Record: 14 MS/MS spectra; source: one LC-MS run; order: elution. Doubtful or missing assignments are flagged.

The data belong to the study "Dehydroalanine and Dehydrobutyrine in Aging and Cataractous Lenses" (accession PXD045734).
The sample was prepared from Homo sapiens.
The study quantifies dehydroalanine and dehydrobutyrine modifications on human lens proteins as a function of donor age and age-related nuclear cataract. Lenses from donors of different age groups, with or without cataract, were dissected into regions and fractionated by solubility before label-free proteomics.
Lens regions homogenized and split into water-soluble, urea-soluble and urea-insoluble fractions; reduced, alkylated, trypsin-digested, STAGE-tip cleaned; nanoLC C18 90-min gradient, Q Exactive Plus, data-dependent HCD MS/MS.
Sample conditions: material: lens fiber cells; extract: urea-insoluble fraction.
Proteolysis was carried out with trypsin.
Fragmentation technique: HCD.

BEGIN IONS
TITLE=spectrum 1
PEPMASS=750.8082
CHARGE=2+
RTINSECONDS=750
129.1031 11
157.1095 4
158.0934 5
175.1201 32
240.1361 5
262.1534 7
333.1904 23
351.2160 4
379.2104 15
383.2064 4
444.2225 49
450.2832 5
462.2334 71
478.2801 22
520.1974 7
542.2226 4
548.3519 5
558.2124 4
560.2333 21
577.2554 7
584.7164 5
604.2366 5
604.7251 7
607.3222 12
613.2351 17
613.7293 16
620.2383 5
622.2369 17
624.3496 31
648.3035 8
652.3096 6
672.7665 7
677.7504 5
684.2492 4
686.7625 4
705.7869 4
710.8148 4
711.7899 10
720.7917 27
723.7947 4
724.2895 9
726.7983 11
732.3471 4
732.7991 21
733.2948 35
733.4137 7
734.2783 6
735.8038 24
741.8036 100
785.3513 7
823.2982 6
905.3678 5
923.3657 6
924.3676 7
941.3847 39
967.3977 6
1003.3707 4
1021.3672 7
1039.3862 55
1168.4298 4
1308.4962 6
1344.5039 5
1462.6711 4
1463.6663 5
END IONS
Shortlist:
* KEQYEHADEASR with a calcium ion in place of two protons (+37.947 Da) (unlocalised) [90%]
Peak annotations: 741.8036: p-18^2 | 462.2334: y4 | 1039.3862: b8 | 444.2225: y4-18 | 175.1201: y1 | 333.1904: y3 | 560.2333: y5-17 | 613.2351: y10-18^2 | 622.2369: y10^2 | 613.7293: y10-17^2 | 648.3035: y6 | 1021.3672: b8-18 | 262.1534: y2 | 924.3676: b7 | 785.3513: y7 | 520.1974: b8^2 | 577.2554: y5 | 1308.4962: b11-18 | 158.0934: y1-17 | 677.7504: y11-18^2 | 584.7164: b9^2 | 240.1361: b2-18 | 620.2383: b10^2 | 686.7625: y11^2 | 558.2124: y9^2 | 1168.4298: b9 | 157.1095: y1-18

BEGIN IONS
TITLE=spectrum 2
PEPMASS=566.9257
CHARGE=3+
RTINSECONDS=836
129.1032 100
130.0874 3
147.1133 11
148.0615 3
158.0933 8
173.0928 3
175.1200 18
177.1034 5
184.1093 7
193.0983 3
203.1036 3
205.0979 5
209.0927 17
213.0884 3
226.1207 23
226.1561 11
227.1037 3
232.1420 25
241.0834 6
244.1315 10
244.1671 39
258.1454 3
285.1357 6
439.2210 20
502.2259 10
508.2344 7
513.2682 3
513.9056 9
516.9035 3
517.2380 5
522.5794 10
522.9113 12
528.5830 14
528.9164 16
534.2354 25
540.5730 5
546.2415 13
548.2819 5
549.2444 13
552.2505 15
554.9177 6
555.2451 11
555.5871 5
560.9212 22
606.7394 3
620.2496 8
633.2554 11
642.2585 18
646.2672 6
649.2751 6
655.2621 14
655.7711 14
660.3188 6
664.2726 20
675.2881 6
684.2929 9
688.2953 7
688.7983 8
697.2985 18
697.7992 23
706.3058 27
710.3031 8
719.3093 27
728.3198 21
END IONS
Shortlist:
* DKKAEGAATEEEGTPK + a calcium ion in place of two protons (+37.947 Da) (site open) [40%]
Peak annotations: 129.1032: y1-18 | 244.1671: y2 | 719.3093: y14-18^2 | 226.1207: b2-18 | 560.9212: p-18^3 | 728.3198: y14^2 | 664.2726: y13^2 | 528.9164: y15^3 isotope | 528.5830: y15^3 | 655.2621: y13-18^2 | 147.1133: y1 | 226.1561: y2-18 | 244.1315: b2 | 620.2496: y12-17^2 | 649.2751: b12^2 | 660.3188: y6 | 227.1037: b2-17 | 130.0874: y1-17 | 513.2682: y5-18

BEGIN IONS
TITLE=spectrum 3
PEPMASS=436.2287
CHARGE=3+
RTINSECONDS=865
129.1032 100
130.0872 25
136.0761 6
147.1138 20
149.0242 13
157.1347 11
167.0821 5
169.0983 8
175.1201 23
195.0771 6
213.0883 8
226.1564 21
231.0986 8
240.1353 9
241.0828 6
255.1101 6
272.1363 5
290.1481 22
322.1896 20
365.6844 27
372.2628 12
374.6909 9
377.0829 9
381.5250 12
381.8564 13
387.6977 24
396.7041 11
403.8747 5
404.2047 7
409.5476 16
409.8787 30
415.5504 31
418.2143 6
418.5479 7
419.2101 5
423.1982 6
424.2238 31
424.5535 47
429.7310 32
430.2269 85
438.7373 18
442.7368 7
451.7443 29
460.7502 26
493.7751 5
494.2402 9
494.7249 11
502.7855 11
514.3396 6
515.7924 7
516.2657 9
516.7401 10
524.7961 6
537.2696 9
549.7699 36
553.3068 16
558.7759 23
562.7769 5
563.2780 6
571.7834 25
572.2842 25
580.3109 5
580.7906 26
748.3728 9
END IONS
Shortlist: not identified

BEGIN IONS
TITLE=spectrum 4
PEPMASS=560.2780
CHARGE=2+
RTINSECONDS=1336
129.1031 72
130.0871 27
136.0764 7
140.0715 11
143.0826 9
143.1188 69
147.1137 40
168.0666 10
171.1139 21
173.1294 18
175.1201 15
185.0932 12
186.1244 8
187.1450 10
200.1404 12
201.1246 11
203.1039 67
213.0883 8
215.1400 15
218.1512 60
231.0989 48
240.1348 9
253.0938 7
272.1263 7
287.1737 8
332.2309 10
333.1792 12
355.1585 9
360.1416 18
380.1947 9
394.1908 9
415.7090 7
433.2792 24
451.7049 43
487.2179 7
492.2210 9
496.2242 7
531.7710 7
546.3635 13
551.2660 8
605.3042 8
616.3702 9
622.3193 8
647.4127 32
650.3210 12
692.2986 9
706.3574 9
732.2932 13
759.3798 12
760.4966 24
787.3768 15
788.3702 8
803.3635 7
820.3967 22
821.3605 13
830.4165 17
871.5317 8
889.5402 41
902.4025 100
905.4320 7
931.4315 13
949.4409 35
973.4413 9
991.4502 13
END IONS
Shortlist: unknown

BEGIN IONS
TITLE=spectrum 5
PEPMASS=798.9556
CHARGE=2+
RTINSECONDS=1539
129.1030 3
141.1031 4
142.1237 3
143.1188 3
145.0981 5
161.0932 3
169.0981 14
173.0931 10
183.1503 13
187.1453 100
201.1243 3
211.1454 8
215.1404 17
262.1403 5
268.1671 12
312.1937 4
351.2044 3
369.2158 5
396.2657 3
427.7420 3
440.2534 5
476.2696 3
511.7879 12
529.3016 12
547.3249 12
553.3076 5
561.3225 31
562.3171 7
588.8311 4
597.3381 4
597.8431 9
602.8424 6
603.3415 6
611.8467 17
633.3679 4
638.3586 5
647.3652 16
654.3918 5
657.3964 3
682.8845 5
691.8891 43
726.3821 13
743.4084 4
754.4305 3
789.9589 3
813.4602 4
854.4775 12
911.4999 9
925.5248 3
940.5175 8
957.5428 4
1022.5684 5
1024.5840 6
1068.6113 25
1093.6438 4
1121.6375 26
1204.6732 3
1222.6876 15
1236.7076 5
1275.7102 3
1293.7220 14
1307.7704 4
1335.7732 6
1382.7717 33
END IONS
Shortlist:
* TIPITREEKPAVTAA [99%]
Mass error: +5.2 ppm; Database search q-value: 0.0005
Peak annotations: 187.1453: a2 | 691.8891: y13^2 | 1382.7717: y13 | 1068.6113: b9 | 215.1404: b2 | 169.0981: PA internal | 726.3821: PITREE internal | 183.1503: IP-28 internal | 268.1671: PAV internal | 529.3016: y6 | 173.0931: TA internal | 940.5175: b8 | 211.1454: IP internal | 1335.7732: b12 | 145.0981: TA-28 internal | 682.8845: y13-18^2 | 440.2534: PAVTA internal | 1236.7076: b11 | 369.2158: PAVT internal | 262.1403: y3 | 312.1937: b3 | 1307.7704: a12 | 141.1031: PA-28 internal | 597.3381: PITRE internal | 754.4305: b14^2 | 201.1243: VT internal | 396.2657: KPAV internal | 161.0932: y2 | 657.3964: y7

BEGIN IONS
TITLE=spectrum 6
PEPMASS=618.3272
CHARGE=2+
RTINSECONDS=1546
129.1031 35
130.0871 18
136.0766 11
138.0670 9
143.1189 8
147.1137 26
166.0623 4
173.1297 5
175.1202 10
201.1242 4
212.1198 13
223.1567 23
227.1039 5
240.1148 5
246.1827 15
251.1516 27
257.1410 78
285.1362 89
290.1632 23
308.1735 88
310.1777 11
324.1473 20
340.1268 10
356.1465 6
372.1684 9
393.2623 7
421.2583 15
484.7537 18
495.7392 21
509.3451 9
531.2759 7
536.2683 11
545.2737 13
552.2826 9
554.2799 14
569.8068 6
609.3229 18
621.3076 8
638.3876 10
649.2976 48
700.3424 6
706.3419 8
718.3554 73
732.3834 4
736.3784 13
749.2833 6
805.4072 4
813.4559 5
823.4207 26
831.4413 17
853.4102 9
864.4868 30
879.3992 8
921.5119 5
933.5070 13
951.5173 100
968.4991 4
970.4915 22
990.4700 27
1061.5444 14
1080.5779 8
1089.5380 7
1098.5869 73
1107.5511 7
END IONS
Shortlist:
* HFSPEELKVK, carrying a sodium ion in place of a proton (+21.982 Da) at an undetermined site [90%]
Peak annotations: 951.5173: y8 | 285.1362: b2 | 257.1410: a2 | 1098.5869: y9 | 129.1031: y1-18 | 864.4868: y7 | 990.4700: b8 | 147.1137: y1 | 495.7392: b8^2 | 609.3229: p-18^2 | 130.0871: y1-17 | 246.1827: y2 | 1061.5444: a9 | 545.2737: b9^2 | 933.5070: y8-18 | 536.2683: b9-18^2 | 638.3876: y5 | 372.1684: b3 | 1080.5779: y9-18 | 1089.5380: b9 | 749.2833: b6 | 227.1039: PE internal

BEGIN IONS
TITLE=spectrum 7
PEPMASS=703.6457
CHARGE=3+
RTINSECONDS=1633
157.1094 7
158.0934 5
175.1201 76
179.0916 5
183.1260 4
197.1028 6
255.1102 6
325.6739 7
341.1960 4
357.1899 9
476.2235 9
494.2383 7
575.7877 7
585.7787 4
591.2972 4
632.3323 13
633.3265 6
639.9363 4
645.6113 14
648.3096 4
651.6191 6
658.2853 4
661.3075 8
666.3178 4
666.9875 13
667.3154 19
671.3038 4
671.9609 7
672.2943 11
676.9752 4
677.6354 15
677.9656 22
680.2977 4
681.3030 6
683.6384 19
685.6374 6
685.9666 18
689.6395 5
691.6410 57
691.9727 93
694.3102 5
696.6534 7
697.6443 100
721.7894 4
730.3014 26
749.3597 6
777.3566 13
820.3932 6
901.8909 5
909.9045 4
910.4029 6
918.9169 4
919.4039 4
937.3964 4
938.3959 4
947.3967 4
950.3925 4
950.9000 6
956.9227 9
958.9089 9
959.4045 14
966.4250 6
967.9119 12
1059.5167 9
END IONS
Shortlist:
* RAEFSGEC[Carbamidomethyl]SNLADRGFDR, carrying a sodium ion in place of a proton (+21.982 Da) at an undetermined site [40%]
Peak annotations: 697.6443: p-18^3 | 175.1201: y1 | 730.3014: b13^2 | 959.4045: b17-17^2 | 632.3323: y5-18 | 967.9119: b17^2 | 958.9089: b17-18^2 | 357.1899: b3 | 476.2235: y4-18 | 325.6739: y5^2 | 157.1094: y1-18 | 494.2383: y4 | 575.7877: y10^2 | 910.4029: b16^2 | 158.0934: y1-17 | 901.8909: b16-17^2 | 648.3096: b6 | 591.2972: b5 | 721.7894: b13-17^2

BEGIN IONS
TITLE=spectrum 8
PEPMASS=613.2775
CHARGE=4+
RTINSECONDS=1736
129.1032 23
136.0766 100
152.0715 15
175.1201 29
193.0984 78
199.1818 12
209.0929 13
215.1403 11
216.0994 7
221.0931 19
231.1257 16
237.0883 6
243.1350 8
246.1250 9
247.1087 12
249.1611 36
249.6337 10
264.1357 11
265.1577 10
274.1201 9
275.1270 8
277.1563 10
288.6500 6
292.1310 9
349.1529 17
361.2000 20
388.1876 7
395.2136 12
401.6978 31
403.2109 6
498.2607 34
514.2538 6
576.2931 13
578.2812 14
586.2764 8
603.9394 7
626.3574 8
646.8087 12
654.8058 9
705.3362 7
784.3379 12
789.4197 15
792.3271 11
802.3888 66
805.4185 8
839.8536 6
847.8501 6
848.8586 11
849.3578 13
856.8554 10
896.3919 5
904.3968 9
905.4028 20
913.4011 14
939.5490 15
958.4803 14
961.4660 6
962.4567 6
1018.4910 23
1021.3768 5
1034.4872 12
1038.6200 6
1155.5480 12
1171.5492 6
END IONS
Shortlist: no peptide assigned

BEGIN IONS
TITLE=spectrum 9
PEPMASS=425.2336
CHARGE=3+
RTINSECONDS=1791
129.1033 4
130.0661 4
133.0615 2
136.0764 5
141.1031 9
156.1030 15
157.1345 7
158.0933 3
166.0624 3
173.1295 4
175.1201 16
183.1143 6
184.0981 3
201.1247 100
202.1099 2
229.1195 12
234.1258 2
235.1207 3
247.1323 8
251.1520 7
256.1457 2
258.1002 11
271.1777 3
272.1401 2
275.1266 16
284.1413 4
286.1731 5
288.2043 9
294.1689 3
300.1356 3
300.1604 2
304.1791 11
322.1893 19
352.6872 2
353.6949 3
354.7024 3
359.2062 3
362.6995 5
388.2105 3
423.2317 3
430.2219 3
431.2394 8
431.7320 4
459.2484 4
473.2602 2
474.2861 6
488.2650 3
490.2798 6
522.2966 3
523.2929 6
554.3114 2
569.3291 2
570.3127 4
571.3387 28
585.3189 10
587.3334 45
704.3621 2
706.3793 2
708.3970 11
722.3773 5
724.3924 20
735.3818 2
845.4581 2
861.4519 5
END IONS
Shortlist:
* DIAIHHPW[Oxidation]IR [35%]
* DIAIHHP[Oxidation]WIR [20%]
* DIAIHH[Oxidation]PWIR [15%]
These differ only in where the modification sits.
Peak annotations under the best match: 201.1247: a2 | 587.3334: y4 | 724.3924: y5 | 322.1893: AIH internal | 175.1201: y1 | 275.1266: HH internal | 229.1195: b2 | 288.2043: y2 | 247.1323: HH-28 internal | 251.1520: IH internal | 490.2798: y3 | 523.2929: y8^2 | 362.6995: y5^2 | 861.4519: y6 | 459.2484: AIHH internal | 235.1207: HP internal | 294.1689: y4^2 | 271.1777: y2-17 | 388.2105: IHH internal | 300.1356: PW[Oxidation] internal | 158.0933: y1-17 | 272.1401: PW[Oxidation]-28 internal | 300.1604: b3

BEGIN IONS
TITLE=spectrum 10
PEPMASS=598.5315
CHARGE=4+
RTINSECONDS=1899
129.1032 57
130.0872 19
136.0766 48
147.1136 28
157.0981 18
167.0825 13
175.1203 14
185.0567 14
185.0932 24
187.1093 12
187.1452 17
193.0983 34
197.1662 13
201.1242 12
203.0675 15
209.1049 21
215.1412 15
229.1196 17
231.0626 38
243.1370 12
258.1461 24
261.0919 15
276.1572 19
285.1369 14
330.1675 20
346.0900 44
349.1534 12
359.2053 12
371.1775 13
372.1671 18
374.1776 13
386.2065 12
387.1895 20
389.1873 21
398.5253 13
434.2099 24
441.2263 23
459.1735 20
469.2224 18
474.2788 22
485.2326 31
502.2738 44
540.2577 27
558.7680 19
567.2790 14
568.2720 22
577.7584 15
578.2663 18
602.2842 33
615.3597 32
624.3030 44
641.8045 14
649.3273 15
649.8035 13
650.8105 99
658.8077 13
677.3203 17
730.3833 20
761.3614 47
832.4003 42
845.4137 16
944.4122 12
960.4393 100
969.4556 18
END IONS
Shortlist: none found

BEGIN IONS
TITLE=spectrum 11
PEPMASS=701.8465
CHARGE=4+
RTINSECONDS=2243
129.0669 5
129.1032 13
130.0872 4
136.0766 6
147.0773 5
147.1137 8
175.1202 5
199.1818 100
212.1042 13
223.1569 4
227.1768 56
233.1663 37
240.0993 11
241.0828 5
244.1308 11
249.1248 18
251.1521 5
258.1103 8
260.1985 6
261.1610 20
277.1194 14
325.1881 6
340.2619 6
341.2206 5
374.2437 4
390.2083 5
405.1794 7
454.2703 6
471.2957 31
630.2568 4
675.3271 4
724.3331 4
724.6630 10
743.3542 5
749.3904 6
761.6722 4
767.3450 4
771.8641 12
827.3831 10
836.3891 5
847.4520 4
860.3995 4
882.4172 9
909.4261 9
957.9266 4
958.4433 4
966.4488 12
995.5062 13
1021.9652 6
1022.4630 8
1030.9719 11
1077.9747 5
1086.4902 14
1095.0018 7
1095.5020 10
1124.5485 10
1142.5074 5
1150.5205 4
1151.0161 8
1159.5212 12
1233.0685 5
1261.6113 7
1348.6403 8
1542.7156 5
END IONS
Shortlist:
* IIIFEQENFQGHSHELN[Ammonia-loss]GPC[Carbamidomethyl]PNLK [70%]
Peak annotations: 199.1818: a2 | 227.1768: b2 | 233.1663: IF-28 internal | 471.2957: y4 | 261.1610: IF internal | 249.1248: FE-28 internal | 1086.4902: y19-17^2 | 277.1194: FE internal | 212.1042: PN internal | 129.1032: y1-18 | 995.5062: y9 | 771.8641: y14^2 | 1159.5212: y20^2 | 966.4488: y17^2 | 1030.9719: y18^2 | 240.0993: EQ-18 internal | 1095.5020: y19^2 isotope | 1124.5485: y10 | 827.3831: y15-17^2 | 909.4261: y16^2 | 882.4172: y8 | 1348.6403: y12 | 1151.0161: y20-17^2 | 258.1103: EQ internal | 1022.4630: y18-17^2 | 147.1137: y1 | 1261.6113: y11 | 1095.0018: y19^2 | 405.1794: FEQ internal | 454.2703: y4-17 | 340.2619: b3 | 260.1985: y2 | 325.1881: PNL internal | 1021.9652: y18-18^2 | 743.3542: y13^2 | 1233.0685: y21^2 | 1542.7156: y14 | 1150.5205: y20-18^2 | 374.2437: y3 | 130.0872: y1-17

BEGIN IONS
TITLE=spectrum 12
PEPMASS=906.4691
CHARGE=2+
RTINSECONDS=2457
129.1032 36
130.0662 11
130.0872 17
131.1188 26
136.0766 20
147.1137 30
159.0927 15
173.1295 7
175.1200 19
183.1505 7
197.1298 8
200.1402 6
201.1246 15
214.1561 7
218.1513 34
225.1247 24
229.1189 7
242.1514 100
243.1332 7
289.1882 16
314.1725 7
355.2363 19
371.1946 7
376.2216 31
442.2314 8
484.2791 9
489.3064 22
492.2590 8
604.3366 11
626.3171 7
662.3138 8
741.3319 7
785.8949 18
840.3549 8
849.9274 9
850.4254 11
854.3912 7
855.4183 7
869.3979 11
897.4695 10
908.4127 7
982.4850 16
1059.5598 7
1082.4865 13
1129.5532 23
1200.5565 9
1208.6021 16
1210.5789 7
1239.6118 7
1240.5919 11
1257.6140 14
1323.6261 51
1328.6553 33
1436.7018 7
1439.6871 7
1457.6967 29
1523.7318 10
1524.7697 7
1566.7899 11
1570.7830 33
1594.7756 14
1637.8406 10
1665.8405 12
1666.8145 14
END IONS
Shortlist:
* LQLEAQFLQDDISAAK with a sodium ion in place of a proton (+21.982 Da) (unlocalised) [90%]
Peak annotations: 242.1514: b2 | 1323.6261: b11 | 129.1032: y1-18 | 218.1513: y2 | 1328.6553: y12 | 1570.7830: y14 | 376.2216: y4 | 147.1137: y1 | 1457.6967: y13 | 225.1247: b2-17 | 1129.5532: y10 | 489.3064: y5 | 355.2363: b3 | 785.8949: y14^2 | 130.0872: y1-17 | 289.1882: y3 | 982.4850: y9 | 1208.6021: b10 | 201.1246: y2-17 | 1257.6140: y11 | 1594.7756: b14 | 1240.5919: y11-17 | 1566.7899: a14 | 604.3366: y6 | 869.3979: y8 | 850.4254: y15^2 isotope | 897.4695: p-18^2 | 1523.7318: b13 | 484.2791: b4 | 849.9274: y15^2 | 442.2314: QLEA internal | 214.1561: a2 | 229.1189: DI internal | 371.1946: QLE internal | 314.1725: LEA internal | 1439.6871: y13-18 | 1436.7018: b12 | 1239.6118: y11-18 | 243.1332: LE internal | 200.1402: y2-18

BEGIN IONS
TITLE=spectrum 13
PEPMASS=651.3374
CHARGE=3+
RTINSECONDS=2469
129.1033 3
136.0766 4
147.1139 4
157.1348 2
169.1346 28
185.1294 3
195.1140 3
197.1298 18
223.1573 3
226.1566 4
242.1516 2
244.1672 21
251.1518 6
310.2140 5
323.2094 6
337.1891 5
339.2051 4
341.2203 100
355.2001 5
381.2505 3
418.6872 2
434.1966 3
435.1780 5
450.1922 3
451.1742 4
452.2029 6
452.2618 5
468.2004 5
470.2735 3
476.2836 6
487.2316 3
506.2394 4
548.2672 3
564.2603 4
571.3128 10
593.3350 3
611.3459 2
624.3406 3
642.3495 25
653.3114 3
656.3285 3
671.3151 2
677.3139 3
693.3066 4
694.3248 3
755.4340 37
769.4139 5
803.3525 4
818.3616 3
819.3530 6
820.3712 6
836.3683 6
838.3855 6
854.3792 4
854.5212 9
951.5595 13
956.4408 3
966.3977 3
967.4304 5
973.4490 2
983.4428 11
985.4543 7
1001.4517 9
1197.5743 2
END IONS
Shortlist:
* QWH[Oxidation]LEGSFPVLATEPPK [35%]
* QW[Oxidation]HLEGSFPVLATEPPK [35%]
These differ only in where the modification sits.
Peak annotations under the best match: 341.2203: y3 | 755.4340: y7 | 169.1346: PV-28 internal | 642.3495: y6 | 244.1672: y2 | 197.1298: PV internal | 951.5595: y9 | 983.4428: b8-18 | 571.3128: y5 | 1001.4517: b8 | 323.2094: y3-18 | 476.2836: y9^2 | 836.3683: b7-18 | 468.2004: b3 | 310.2140: PVL internal | 451.1742: b3-17 | 226.1566: y2-18 | 854.3792: b7 | 147.1139: y1 | 693.3066: b5-17 | 564.2603: b4-17 | 624.3406: y6-18 | 129.1033: y1-18 | 381.2505: PVLA internal | 195.1140: PP internal | 185.1294: LA internal | 450.1922: b3-18 | 593.3350: y11^2 | 418.6872: b7-18^2 | 157.1348: LA-28 internal | 1197.5743: b10 | 611.3459: PVLATE internal

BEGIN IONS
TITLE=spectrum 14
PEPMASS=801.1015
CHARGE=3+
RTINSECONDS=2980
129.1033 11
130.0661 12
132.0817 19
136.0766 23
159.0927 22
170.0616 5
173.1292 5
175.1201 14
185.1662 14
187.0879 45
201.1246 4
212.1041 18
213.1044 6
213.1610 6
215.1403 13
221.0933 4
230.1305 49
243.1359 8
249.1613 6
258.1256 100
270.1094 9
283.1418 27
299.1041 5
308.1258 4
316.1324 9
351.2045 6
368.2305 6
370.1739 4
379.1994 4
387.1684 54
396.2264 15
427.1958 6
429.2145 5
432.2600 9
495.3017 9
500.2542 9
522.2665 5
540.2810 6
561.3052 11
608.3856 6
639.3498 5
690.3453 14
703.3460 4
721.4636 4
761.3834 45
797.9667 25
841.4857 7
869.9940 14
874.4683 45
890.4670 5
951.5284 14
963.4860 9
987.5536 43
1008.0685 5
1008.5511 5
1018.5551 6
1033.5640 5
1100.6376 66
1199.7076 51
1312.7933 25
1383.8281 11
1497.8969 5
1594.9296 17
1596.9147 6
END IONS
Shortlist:
* AWELYGSPNALVLLIAQ[Deamidated]EKER [99%]
Mass error: +5.7 ppm; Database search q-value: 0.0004
Peak annotations: 258.1256: b2 | 1100.6376: y9 | 387.1684: b3 | 1199.7076: y10 | 230.1305: a2 | 874.4683: y7 | 761.3834: y6 | 987.5536: y8 | 283.1418: PNA internal | 797.9667: y14^2 | 1312.7933: y11 | 136.0766: imm. Y | 159.0927: imm. W | 212.1041: PN internal | 1594.9296: y14 | 396.2264: PNAL internal | 869.9940: y16^2 | 175.1201: y1 | 951.5284: y17^2 | 185.1662: LV-28 internal | 690.3453: y5 | 215.1403: EL-28 internal | 1383.8281: y12 | 561.3052: y4 | 316.1324: WE internal | 432.2600: y3 | 500.2542: b4 | 243.1359: EL internal | 841.4857: y15^2 | 213.1610: LV internal | 1008.0685: y18^2 | 429.2145: WEL internal | 370.1739: SPNA internal | 221.0933: YG internal | 308.1258: YGS internal